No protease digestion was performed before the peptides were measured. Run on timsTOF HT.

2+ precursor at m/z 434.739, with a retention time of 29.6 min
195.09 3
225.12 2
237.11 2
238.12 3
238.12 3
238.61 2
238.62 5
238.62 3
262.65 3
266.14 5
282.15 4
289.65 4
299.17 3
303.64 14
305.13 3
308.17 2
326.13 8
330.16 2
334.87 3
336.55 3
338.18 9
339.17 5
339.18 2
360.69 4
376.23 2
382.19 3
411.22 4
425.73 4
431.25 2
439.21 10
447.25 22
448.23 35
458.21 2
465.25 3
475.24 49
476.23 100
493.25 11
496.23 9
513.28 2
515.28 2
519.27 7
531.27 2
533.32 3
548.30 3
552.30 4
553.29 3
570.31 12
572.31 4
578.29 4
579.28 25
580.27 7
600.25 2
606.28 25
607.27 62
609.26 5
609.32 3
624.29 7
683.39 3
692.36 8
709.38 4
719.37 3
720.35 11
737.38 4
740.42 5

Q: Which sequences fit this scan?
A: QGLGHMLL, probability 0.99

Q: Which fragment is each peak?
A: {"int GH": 195.09, "b5-H2O^2": 238.12, "b5-NH3^2": 238.62, "b3-NH3": 282.15, "b3": 299.17, "b6-H2O^2": 303.64, "int GHM": 326.13, "b4-H2O": 338.18, "b4-NH3": 339.17, "y3": 376.23, "int HML": 382.19, "prec-H2O^2": 425.73, "a5": 465.25, "b5-H2O": 475.24, "b5-NH3": 476.23, "b5": 493.25, "y4": 513.28, "y5": 570.31, "b6-H2O": 606.28, "b6-NH3": 607.27, "b6": 624.29, "y6": 683.39, "a7": 709.38, "b7-H2O": 719.37, "b7-NH3": 720.35, "b7": 737.38, "y7": 740.42}

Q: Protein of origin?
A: Lipid transferase CIDEB (Cideb, O70303), residues 186 to 193.

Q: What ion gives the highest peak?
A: The peak at m/z 476.23 is the ion b5-NH3, which here means the first 5 residues (QGLGH), charge 1+ after loss of ammonia.